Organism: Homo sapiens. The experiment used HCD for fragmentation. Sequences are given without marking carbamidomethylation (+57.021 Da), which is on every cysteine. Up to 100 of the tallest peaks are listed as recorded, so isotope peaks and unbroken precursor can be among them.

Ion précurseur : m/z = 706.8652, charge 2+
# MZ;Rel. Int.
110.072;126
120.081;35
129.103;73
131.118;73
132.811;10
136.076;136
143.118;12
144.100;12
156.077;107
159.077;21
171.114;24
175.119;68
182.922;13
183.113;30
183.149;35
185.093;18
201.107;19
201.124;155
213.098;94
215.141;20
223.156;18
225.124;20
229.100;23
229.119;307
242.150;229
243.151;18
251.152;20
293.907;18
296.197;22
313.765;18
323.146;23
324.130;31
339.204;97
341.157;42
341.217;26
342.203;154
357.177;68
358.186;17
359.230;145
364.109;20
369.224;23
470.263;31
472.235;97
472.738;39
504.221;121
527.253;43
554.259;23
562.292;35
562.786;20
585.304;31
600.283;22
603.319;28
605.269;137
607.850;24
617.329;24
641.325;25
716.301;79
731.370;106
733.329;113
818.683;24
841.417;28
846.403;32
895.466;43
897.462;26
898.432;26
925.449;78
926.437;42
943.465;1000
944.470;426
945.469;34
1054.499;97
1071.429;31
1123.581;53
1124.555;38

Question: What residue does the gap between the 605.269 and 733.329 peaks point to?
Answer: It works out to 128.060, which fits glutamine (Q) (residue mass 128.059).

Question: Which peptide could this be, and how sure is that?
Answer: {"LDLQPLQTYQGH": 0.99}

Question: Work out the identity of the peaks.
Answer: 156.077: y1, 213.098: y2, 341.157: y3, 504.221: y4, 605.269: y5, 733.329: y6, 943.465: y8, 472.235: y8²⁺, 229.119: b2, 342.203: b3, 470.263: b4, 323.146: y3-H2O, 324.130: y3-NH3, 716.301: y6-NH3, 925.449: y8-H2O, 926.437: y8-NH3, 1054.499: y9-NH3, 201.124: a2, 242.150: LQ internal, 339.204: LQP internal, 357.177: DLQ internal, 603.319: PLQTY internal, 731.370: PLQTYQ internal, 110.072: Imm-H, 136.076: Imm-Y, 243.151: LQ internal+i, 472.738: y8²⁺+i, 944.470: y8+i, 945.469: y8+2i

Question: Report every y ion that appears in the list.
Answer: y1, y2, y3, y4, y5, y6 and y8.

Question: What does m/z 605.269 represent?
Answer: m/z 605.269 is identified as y5, representing the last 5 residues (TYQGH), charge 1+.